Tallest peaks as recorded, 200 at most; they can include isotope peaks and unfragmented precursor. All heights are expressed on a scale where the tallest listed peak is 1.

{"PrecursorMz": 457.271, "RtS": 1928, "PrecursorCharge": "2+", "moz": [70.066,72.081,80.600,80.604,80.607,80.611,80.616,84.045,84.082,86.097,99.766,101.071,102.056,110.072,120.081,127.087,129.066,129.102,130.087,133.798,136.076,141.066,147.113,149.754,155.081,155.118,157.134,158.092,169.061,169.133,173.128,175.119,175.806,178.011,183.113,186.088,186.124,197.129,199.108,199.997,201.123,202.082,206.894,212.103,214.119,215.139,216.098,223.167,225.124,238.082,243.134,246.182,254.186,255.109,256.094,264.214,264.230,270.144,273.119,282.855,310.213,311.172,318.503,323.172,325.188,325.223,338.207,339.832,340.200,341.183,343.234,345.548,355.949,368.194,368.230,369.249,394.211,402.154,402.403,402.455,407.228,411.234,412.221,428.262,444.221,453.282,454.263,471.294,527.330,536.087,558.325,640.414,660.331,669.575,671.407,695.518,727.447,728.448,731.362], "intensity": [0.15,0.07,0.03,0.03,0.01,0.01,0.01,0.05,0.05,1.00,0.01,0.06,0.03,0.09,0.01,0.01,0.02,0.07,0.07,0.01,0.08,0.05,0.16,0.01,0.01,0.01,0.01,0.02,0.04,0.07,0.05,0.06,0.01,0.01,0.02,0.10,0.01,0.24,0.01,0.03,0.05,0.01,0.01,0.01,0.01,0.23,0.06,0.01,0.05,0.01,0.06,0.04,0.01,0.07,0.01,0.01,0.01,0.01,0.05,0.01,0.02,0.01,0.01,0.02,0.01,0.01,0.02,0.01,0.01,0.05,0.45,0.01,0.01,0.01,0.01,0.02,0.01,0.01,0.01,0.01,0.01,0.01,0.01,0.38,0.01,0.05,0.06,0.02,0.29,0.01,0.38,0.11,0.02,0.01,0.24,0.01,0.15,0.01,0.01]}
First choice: ELLSQPVK (confidence 99%)
Modifications: none
Molecular formula: C41H72N10O13
Cleavages seen: 6 of 7
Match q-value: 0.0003
Protein: Proliferation-associated protein 2G4, 38kDa (M24 family) (A0A3Q0KPU0)
Protein positions: 357-364
Order taken from the database: E1-L2
Peak assignments:
mz,ion
70.07,immonium P
72.08,immonium V
84.05,immonium E-H2O
84.08,immonium K-NH3
86.10,immonium L/I
101.07,immonium Q
102.06,a1
129.10,y1-H2O
130.09,y1-NH3
147.11,y1
169.13,internal PV-CO
173.13,internal LS-CO
183.11,internal LS-H2O
197.13,internal PV
201.12,internal LS
215.14,a2
216.10,internal SQ
225.12,b2-H2O
243.13,b2
246.18,y2
325.19,internal QPV
325.22,y3-H2O
338.21,b3-H2O
343.23,y3
412.22,internal SQPV
453.28,y4-H2O
454.26,y4-NH3
471.29,y4
558.33,y5
671.41,y6

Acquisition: Material from Schistosoma mansoni was analysed. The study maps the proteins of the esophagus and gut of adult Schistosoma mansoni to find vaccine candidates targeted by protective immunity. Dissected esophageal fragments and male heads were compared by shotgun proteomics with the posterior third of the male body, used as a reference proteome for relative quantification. Digestion was done with trypsin.